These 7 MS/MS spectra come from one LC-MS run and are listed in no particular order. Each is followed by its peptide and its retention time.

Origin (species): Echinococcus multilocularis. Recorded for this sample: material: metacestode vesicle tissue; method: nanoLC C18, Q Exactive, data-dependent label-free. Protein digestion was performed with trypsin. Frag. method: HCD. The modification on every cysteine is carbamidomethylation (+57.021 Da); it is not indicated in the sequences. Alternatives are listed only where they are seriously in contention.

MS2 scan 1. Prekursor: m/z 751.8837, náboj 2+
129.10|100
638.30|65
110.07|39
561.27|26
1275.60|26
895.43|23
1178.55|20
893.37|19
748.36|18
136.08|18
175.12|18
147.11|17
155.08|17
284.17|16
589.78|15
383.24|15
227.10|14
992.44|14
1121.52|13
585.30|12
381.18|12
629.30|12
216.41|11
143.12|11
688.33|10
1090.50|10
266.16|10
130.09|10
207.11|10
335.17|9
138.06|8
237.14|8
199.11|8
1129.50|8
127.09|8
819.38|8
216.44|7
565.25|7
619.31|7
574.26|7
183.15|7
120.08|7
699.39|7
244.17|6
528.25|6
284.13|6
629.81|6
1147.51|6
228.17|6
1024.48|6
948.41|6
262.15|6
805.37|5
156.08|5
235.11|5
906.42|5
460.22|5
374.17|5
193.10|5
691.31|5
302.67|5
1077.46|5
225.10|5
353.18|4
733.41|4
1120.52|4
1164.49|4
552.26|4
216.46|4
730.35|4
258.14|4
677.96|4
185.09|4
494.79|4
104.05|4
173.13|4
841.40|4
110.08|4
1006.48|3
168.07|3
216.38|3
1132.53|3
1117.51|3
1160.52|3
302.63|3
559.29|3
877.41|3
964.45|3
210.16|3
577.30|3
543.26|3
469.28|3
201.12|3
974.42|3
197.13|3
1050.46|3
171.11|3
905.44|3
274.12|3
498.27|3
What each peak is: imm. H at 110.07, imm. F at 120.08, internal PG-CO at 127.09, y1-H2O+ at 129.10, y1-NH3+ at 130.09, imm. Y at 136.08, y1+ at 147.11, internal PG at 155.08, internal VP at 197.13, internal PE-CO at 199.11, b2-H2O+ at 210.16, internal PE at 227.10, b2+ at 228.17, internal VH at 237.14, y2-H2O+ at 266.16, internal GPE at 284.13, y2+ at 284.17, internal PEF at 374.17, internal PGPE at 381.18, y3+ at 383.24, y4+ at 498.27, internal PGPEF at 528.25, b10-NH3++ at 552.26, y9++ at 561.27, y5+ at 585.30, y10++ at 589.78, y11-H2O++ at 629.30, y11++ at 638.30, internal PGPEFY at 691.31, y6-H2O+ at 730.35, y6+ at 748.36, y7-H2O+ at 877.41, y7+ at 895.43, y8+ at 1024.48, b10+ at 1120.52, y9+ at 1121.52, y10-H2O+ at 1160.52, y10+ at 1178.55, y11+ at 1275.60
First choice: KVPGPEFYSDVHK (high, 99%)
Eluted at 22.0 min

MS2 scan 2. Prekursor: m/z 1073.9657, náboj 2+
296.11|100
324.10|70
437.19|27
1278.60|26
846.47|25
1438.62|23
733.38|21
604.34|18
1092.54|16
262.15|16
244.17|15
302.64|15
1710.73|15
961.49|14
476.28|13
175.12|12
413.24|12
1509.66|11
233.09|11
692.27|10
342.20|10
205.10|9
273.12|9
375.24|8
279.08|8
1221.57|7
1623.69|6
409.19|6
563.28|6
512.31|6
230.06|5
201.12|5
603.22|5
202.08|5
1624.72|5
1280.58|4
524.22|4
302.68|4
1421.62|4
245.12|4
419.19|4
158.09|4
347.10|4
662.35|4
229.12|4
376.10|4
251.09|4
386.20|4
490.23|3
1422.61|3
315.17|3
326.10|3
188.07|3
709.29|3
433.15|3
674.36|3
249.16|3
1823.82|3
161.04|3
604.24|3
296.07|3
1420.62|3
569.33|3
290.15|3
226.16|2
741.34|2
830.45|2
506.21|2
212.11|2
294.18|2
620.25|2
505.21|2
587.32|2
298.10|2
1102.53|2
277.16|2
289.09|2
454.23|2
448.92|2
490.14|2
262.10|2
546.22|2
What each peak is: y1-NH3+ at 158.09, y1+ at 175.12, internal IS at 201.12, internal SN at 202.08, internal DI at 229.12, y2-NH3+ at 245.12, internal YI-CO at 249.16, y2+ at 262.15, internal SNA at 273.12, internal YI at 277.16, internal ACG at 289.09, a2+ at 296.11, internal ISN at 315.17, b2+ at 324.10, internal CGE at 347.10, y3+ at 375.24, internal ISNA at 386.20, a3+ at 409.19, internal SNAC at 433.15, b3+ at 437.19, y4+ at 476.28, b4-H2O+ at 506.21, b4+ at 524.22, y5-NH3+ at 587.32, y5+ at 604.34, b5-H2O+ at 620.25, b6-NH3+ at 692.27, b6+ at 709.29, y6+ at 733.38, y7+ at 846.47, y8+ at 961.49, y9+ at 1092.54, y10+ at 1221.57, y11+ at 1278.60, y12-H2O+ at 1420.62, y12-H2O+ 13C at 1421.62, y12+ at 1438.62, y13+ at 1509.66, y15+ at 1710.73, y16+ at 1823.82
First choice: CYISNACGEMDIEQTISR (high, 99%)
Eluted at 33.4 min

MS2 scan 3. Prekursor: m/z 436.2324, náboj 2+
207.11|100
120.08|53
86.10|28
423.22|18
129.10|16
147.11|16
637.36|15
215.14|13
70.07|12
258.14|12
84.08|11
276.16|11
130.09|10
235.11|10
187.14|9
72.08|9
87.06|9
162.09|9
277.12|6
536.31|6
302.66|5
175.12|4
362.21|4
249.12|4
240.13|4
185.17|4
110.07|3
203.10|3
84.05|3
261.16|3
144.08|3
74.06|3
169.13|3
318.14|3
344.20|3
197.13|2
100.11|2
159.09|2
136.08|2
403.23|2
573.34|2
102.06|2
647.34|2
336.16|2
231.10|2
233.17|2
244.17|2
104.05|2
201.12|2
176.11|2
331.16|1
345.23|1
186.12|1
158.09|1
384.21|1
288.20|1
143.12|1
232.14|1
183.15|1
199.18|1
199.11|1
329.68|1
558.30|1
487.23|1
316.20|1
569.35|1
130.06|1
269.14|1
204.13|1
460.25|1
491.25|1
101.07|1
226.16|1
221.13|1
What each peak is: imm. T at 74.06, imm. E-H2O at 84.05, imm. K-NH3 at 84.08, imm. L/I at 86.10, imm. E at 102.06, imm. F at 120.08, y1-H2O+ at 129.10, y1-NH3+ at 130.09, y1+ at 147.11, internal TL-CO at 187.14, internal TL-H2O at 197.13, a2+ at 207.11, internal TL at 215.14, internal FT-CO at 221.13, internal LF-CO at 233.17, b2+ at 235.11, internal FT at 249.12, y2-H2O+ at 258.14, internal LF at 261.16, y2+ at 276.16, internal FE at 277.12, b3-H2O+ at 318.14, b3+ at 336.16, internal FTL-H2O at 344.20, internal FTL at 362.21, y3+ at 423.22, internal TLFE at 491.25, y4+ at 536.31, y5+ at 637.36
First choice: SFTLFEK (high, 99%)
Eluted at 30.8 min

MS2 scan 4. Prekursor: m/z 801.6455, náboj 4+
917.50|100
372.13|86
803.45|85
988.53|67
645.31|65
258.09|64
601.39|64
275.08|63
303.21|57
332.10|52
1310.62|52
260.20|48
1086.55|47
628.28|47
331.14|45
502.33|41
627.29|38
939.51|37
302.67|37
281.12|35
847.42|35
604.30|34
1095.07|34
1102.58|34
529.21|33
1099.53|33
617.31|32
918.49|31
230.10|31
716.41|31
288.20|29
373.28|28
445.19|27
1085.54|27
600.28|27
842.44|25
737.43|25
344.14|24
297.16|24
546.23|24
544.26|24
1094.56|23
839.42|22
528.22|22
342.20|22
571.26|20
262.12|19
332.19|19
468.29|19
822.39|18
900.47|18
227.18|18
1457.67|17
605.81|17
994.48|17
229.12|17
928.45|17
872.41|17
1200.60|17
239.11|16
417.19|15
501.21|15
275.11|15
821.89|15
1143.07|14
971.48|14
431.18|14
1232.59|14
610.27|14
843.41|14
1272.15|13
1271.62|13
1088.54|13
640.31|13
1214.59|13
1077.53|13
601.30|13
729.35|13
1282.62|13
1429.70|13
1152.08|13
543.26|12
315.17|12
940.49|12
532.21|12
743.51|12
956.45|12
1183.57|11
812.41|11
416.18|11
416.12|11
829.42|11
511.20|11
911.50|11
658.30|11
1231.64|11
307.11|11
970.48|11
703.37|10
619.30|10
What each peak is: y2+ at 260.20, b3-H2O+ at 297.16, b3+ at 315.17, internal CGL at 331.14, internal NCG at 332.10, internal VEL at 342.20, internal PCN at 372.13, y3+ at 373.28, internal NSDV at 416.18, internal SDVE at 431.18, internal NCGL at 445.19, internal PTLR at 468.29, y4+ at 502.33, b5+ at 532.21, y5+ at 601.39, a6+ at 617.31, b6-H2O+ at 627.29, b6-NH3+ at 628.28, b6+ at 645.31, y6+ at 716.41, y7+ at 803.45, y14++ at 812.41, b15++ at 872.41, y8-NH3+ at 900.47, y8+ at 917.50, y9+ at 988.53, y10-NH3+ at 1085.54, y19++ at 1094.56, y19++ 13C at 1095.07, b19-H2O++ at 1099.53, y10+ at 1102.58, y20-NH3++ at 1143.07, y11-H2O+ at 1231.64, y22-NH3++ at 1271.62
First choice: VTNCGLPCNPTLRPYPNFNANSDVELLK (high, 99%)
Eluted at 37.9 min

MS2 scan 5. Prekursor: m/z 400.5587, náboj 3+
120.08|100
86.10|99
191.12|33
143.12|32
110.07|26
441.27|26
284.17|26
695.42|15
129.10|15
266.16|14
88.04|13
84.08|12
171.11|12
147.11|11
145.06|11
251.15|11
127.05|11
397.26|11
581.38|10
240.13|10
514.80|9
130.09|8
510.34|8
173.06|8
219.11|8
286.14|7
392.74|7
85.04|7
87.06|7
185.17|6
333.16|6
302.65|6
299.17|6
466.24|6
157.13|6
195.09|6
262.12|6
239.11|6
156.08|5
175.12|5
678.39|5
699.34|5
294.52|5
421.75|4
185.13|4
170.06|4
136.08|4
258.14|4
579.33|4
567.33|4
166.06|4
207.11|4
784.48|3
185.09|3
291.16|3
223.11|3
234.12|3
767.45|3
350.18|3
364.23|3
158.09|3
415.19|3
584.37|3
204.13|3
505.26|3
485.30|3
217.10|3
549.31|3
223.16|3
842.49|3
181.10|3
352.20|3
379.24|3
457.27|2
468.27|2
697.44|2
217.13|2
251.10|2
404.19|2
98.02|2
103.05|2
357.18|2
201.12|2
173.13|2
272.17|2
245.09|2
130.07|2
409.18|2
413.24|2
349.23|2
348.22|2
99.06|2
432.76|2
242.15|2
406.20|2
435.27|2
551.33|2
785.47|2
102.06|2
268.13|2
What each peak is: imm. K-NH3 at 84.08, imm. L/I at 86.10, imm. N at 87.06, a1+ at 88.04, imm. H at 110.07, imm. F at 120.08, y1-H2O+ at 129.10, y1-NH3+ at 130.09, internal GL-CO at 143.12, a2+ at 145.06, y1+ at 147.11, internal LA-CO at 157.13, internal GL at 171.11, b2+ at 173.06, internal LA at 185.13, internal AF-CO at 191.12, internal AF at 219.11, internal IH-CO at 223.16, internal FN-CO at 234.12, internal GLA at 242.15, internal IH at 251.15, a3+ at 258.14, internal FN at 262.12, y2-H2O+ at 266.16, b3-H2O+ at 268.13, y2+ at 284.17, b3+ at 286.14, internal NAL at 299.17, internal AFN at 333.16, y6++ at 348.22, b4+ at 357.18, internal LIH at 364.23, y3-H2O+ at 379.24, y3+ at 397.26, internal AFNA at 404.19, y7-NH3++ at 413.24, y7++ at 421.75, internal ALIH at 435.27, y8++ at 457.27, y4+ at 510.34, y5+ at 581.38, y6-NH3+ at 678.39, y6+ at 695.42, y7+ at 842.49
First choice: DGLAFNALIHK as its M+1 isotope (fairly high, 90%)
Eluted at 33.1 min

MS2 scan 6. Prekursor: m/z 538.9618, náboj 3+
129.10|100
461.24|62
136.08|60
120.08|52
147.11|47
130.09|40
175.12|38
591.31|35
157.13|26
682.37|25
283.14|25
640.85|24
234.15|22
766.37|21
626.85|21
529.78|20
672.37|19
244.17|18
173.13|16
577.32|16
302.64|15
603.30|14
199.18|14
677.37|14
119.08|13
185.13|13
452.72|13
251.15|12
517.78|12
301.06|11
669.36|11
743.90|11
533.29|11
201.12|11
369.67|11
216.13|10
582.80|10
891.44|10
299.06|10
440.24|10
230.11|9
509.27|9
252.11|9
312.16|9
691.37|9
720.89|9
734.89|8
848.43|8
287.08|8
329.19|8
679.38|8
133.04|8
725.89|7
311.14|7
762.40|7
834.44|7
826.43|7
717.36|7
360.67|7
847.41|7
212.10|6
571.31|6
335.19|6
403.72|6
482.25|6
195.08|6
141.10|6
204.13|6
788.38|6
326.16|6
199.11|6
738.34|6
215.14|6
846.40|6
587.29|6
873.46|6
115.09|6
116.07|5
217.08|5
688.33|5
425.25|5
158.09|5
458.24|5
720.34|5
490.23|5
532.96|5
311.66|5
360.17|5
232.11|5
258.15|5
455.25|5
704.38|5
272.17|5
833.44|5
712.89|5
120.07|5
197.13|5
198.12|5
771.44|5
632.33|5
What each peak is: imm. F at 120.08, y1-H2O+ at 129.10, y1-NH3+ at 130.09, y1+ at 147.11, y2-H2O+ at 216.13, y2+ at 234.15, b2+ at 252.11, y3+ at 335.19, b6++ at 403.72, b7-NH3++ at 452.72, b7++ at 461.24, b8-NH3++ at 509.27, b8++ at 517.78, prec-H2O+++ at 532.96, prec-NH3+++ at 533.29, b9-NH3++ at 582.80, b9++ at 591.31, b10-NH3++ at 632.33, b10++ at 640.85, b11-H2O++ at 682.37, b11++ at 691.37, b12-H2O++ at 725.89, b12++ at 734.89
First choice: HNLRREDIFVTSK (high, 99%)
Apparently also in the isolation window: GSCVTIEGPR (2+), giving y1+ at 175.12, y2+ at 272.17, y3+ at 329.19, y4+ at 458.24, y6+ at 672.37, y7+ at 771.44
Eluted at 19.3 min

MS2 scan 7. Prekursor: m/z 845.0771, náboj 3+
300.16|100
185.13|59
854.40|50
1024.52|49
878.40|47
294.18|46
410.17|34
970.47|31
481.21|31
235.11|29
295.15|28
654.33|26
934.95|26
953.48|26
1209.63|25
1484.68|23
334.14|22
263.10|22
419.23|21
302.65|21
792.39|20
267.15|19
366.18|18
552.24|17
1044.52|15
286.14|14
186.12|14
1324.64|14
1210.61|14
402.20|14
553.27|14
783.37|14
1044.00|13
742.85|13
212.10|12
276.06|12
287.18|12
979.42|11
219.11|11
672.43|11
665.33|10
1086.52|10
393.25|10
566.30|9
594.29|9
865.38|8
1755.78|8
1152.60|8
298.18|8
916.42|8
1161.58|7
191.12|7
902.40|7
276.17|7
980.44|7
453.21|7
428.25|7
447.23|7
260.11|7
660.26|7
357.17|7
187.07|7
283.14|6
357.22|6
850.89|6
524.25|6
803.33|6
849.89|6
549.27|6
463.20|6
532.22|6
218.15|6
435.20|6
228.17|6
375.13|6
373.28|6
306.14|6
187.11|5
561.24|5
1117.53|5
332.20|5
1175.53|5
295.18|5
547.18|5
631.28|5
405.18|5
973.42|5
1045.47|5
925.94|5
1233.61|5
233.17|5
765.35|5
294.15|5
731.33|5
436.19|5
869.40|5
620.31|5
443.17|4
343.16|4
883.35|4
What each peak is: b2+ at 185.13, internal GK at 186.12, internal AD at 187.07, internal FA-CO at 191.12, internal FA at 219.11, internal DF-CO at 235.11, internal VC at 260.11, internal DF at 263.10, internal FF-CO at 267.15, internal CD at 276.06, y2-H2O+ at 276.17, internal LGD at 286.14, y2+ at 294.18, internal FF at 295.15, b3+ at 300.16, internal FAL at 332.20, internal ADF at 334.14, internal ALGD at 357.17, internal FFA at 366.18, internal DVC at 375.13, y3+ at 393.25, internal DFF at 410.17, a4+ at 419.23, b4+ at 447.23, internal ADFF at 481.21, y4+ at 553.27, a5+ at 566.30, b5+ at 594.29, y5+ at 654.33, b6+ at 665.33, y13++ at 742.85, y6-H2O+ at 765.35, y6+ at 783.37, y14++ at 792.39, y15++ at 849.89, y7+ at 854.40, y16-H2O++ at 869.40, y16++ at 878.40, y17-H2O++ at 925.94, y17++ at 934.95, y8+ at 953.48, y18++ at 970.47, y9+ at 1024.52, y19++ at 1044.00, y20++ at 1117.53, y10+ at 1152.60, y11+ at 1209.63, y12+ at 1324.64, y13+ at 1484.68, y16+ at 1755.78
First choice: IADFFALGDVCDGKAVAETCVFK (high, 99%)
Eluted at 42.3 min